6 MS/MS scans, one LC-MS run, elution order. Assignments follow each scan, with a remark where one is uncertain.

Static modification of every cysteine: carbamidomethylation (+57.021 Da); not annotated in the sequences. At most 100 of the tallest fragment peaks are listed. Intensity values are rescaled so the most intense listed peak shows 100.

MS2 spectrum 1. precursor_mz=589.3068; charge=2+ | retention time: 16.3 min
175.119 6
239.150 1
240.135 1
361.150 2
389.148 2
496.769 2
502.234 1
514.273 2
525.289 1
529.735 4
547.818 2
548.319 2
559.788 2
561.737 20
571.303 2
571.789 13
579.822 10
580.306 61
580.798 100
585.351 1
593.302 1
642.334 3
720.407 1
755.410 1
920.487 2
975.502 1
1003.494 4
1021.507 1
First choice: QGGYLQARER, probability 0.60
Peak assignments: 175.119: y1; 496.769: y8^2; 1003.494: b9; 514.273: y4-NH3; 642.334: y5-NH3; 755.410: y6-NH3; 975.502: y8-NH3; 389.148: b4-NH3; 502.234: b5-NH3; 580.306: precursor-H2O^2; 580.798: precursor-NH3^2

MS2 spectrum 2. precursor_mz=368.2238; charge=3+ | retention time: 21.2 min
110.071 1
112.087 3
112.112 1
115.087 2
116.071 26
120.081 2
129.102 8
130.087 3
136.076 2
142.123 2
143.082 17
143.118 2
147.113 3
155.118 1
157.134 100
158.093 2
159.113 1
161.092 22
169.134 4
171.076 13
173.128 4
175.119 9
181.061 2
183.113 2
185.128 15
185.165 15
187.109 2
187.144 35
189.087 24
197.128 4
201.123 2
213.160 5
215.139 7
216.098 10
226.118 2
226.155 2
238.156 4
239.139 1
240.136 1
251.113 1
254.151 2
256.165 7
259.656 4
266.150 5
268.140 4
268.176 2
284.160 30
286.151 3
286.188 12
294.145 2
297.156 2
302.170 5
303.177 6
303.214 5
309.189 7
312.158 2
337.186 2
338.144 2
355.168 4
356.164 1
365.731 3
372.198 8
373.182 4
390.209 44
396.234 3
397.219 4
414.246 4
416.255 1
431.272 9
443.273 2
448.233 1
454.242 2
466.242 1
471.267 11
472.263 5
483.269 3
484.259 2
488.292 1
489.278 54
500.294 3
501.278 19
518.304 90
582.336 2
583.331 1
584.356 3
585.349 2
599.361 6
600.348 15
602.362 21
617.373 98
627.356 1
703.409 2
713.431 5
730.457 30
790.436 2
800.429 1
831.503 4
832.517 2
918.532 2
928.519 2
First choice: ALSTIVSQRK, probability 0.99
PTMs: none
Bond coverage: 8 of 9
Peak assignments: 147.113: y1; 303.214: y2; 431.272: y3; 518.304: y4; 259.656: y4^2; 617.373: y5; 309.189: y5^2; 730.457: y6; 365.731: y6^2; 831.503: y7; 416.255: y7^2; 918.532: y8; 185.128: b2; 129.102: y1-H2O; 130.087: y1-NH3; 286.188: y2-NH3; 414.246: y3-NH3; 500.294: y4-H2O; 501.278: y4-NH3; 599.361: y5-H2O; 600.348: y5-NH3; 713.431: y6-NH3; 254.151: b3-H2O; 157.134: a2; 159.113: int VS-CO; 161.092: int ST-CO; 171.076: int ST-H2O; 173.128: int LS-CO; 183.113: int LS-H2O; 185.165: int IV-CO; 187.109: int VS; 187.144: int TI-CO; 189.087: int ST; 197.128: int TI-H2O; 201.123: int LS; 213.160: int IV; 215.139: int TI; 216.098: int SQ; 284.160: int LST-H2O; 302.170: int LST; 372.198: int SQR; 471.267: int VSQR; 112.087: imm(R-NH3)

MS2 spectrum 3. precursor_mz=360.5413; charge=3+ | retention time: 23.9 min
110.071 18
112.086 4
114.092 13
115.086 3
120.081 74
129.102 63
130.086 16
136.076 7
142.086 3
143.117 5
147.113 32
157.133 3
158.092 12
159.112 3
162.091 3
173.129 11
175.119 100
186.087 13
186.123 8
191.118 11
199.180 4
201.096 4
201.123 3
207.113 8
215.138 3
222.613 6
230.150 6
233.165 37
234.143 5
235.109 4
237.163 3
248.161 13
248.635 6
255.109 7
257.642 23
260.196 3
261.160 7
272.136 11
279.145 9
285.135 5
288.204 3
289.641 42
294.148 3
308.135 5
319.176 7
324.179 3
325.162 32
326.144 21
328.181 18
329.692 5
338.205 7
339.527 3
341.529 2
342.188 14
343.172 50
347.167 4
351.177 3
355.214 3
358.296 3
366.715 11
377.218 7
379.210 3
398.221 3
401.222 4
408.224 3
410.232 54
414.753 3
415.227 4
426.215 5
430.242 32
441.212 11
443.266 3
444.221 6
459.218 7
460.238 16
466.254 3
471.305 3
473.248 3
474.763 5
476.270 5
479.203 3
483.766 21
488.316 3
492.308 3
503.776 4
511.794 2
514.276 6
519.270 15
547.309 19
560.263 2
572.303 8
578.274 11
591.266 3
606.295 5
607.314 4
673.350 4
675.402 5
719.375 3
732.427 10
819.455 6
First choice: LFSGKADITK, probability 0.99
PTMs: none
Bond coverage: 9 of 9
Peak assignments: 147.113: y1; 248.161: y2; 476.270: y4; 547.309: y5; 675.402: y6; 338.205: y6^2; 732.427: y7; 366.715: y7^2; 819.455: y8; 410.232: y8^2; 483.766: y9^2; 261.160: b2; 719.375: b7; 129.102: y1-H2O; 130.086: y1-NH3; 230.150: y2-H2O; 329.692: y6-NH3^2; 401.222: y8-H2O^2; 474.763: y9-H2O^2; 408.224: b8-NH3^2; 233.165: a2; 120.081: imm(F)

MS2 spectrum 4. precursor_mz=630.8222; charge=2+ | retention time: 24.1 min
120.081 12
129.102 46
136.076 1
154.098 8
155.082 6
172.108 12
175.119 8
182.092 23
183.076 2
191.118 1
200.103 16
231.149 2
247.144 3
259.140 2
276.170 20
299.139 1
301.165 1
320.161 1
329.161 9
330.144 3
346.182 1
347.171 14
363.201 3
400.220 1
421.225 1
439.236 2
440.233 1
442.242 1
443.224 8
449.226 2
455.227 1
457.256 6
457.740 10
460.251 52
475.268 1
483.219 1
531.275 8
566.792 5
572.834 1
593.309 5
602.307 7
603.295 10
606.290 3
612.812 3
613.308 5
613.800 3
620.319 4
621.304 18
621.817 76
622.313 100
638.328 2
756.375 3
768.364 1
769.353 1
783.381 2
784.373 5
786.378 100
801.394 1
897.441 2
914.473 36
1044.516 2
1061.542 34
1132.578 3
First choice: QAFKYYPSTR, probability 0.99
PTMs: none
Bond coverage: 8 of 9
Peak assignments: 175.119: y1; 363.201: y3; 460.251: y4; 786.378: y6; 914.473: y7; 457.740: y7^2; 1061.542: y8; 531.275: y8^2; 1132.578: y9; 566.792: y9^2; 200.103: b2; 347.171: b3; 475.268: b4; 638.328: b5; 801.394: b6; 259.140: y2-NH3; 442.242: y4-H2O; 443.224: y4-NH3; 606.290: y5-NH3; 768.364: y6-H2O; 769.353: y6-NH3; 897.441: y7-NH3; 449.226: y7-NH3^2; 1044.516: y8-NH3; 182.092: b2-H2O; 183.076: b2-NH3; 329.161: b3-H2O; 330.144: b3-NH3; 457.256: b4-H2O; 620.319: b5-H2O; 621.304: b5-NH3; 783.381: b6-H2O; 784.373: b6-NH3; 172.108: a2; 621.817: precursor-H2O^2; 622.313: precursor-NH3^2; 276.170: int FK; 439.236: int FKY; 455.227: int KYY; 120.081: imm(F); 136.076: imm(Y)

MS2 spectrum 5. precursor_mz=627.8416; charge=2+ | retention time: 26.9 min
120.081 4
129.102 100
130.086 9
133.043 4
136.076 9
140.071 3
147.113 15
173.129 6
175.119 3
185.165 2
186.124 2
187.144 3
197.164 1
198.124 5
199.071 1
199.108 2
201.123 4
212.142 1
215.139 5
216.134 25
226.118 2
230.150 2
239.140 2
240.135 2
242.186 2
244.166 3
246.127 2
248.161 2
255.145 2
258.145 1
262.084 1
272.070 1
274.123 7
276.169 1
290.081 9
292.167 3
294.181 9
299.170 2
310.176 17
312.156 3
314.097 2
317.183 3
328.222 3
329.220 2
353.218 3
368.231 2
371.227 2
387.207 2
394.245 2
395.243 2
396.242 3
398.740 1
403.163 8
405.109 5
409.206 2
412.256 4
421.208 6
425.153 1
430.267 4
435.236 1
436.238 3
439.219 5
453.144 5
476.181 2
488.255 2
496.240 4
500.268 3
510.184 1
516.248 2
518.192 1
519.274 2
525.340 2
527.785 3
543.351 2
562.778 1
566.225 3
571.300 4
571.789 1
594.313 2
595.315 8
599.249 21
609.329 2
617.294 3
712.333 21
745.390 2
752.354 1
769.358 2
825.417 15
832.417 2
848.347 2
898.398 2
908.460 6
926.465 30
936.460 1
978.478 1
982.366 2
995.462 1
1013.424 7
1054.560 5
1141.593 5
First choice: ISKTILCEYK, probability 0.99
PTMs: only the fixed ones
Bond coverage: 9 of 9
Peak assignments: 147.113: y1; 310.176: y2; 439.219: y3; 599.249: y4; 712.333: y5; 825.417: y6; 926.465: y7; 1054.560: y8; 527.785: y8^2; 1141.593: y9; 571.300: y9^2; 201.123: b2; 329.220: b3; 430.267: b4; 543.351: b5; 129.102: y1-H2O; 130.086: y1-NH3; 292.167: y2-H2O; 421.208: y3-H2O; 908.460: y7-H2O; 519.274: y8-NH3^2; 412.256: b4-H2O; 525.340: b5-H2O; 173.129: a2; 299.170: int SKT-H2O; 317.183: int SKT; 328.222: int TIL; 387.207: int ILC; 403.163: int LCE; 453.144: int CEY; 488.255: int TILC; 516.248: int ILCE; 566.225: int LCEY; 133.043: imm(C(cam)); 136.076: imm(Y)
Likely also present: LKDECLSDFK (2+, m/z 627.81): 242.186: b2; 294.181: y2; 409.206: y3; 496.240: y4; 769.358: y6; 898.398: y7; 1013.424: y8

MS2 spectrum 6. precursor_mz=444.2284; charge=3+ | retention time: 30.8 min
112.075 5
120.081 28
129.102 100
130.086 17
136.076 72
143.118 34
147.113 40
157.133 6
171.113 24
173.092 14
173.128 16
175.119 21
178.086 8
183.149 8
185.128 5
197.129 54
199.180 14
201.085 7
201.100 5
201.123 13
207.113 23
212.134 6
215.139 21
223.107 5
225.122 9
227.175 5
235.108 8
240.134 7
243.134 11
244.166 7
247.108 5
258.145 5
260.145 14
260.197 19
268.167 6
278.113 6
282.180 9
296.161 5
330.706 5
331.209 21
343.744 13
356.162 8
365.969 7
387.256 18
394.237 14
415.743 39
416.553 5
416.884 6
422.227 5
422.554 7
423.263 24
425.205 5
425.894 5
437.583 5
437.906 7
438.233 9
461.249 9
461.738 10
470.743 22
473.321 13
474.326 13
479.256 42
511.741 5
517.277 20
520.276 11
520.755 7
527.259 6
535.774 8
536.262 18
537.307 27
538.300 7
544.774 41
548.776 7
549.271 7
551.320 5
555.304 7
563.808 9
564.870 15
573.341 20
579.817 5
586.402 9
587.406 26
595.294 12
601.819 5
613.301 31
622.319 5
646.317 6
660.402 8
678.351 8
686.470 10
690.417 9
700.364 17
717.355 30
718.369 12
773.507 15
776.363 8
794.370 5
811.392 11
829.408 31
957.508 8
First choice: ELMKEYNYLK, probability 0.99
PTMs: none
Bond coverage: 8 of 9
Peak assignments: 147.113: y1; 260.197: y2; 423.263: y3; 212.134: y3^2; 537.307: y4; 700.364: y5; 829.408: y6; 957.508: y7; 479.256: y7^2; 544.774: y8^2; 243.134: b2; 794.370: b6; 129.102: y1-H2O; 130.086: y1-NH3; 520.276: y4-NH3; 811.392: y6-H2O; 470.743: y7-NH3^2; 535.774: y8-H2O^2; 536.262: y8-NH3^2; 225.122: b2-H2O; 356.162: b3-H2O; 613.301: b5-H2O; 776.363: b6-H2O; 215.139: a2; 438.233: precursor-H2O^3; 136.076: imm(Y)

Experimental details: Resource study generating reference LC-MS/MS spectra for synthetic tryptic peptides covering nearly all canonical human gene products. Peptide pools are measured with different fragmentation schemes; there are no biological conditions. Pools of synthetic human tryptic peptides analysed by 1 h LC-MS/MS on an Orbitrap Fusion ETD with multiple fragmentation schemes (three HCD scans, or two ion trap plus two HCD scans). Sample details: run type: standard. Fragmented by HCD. Origin: chemical peptide synthesis.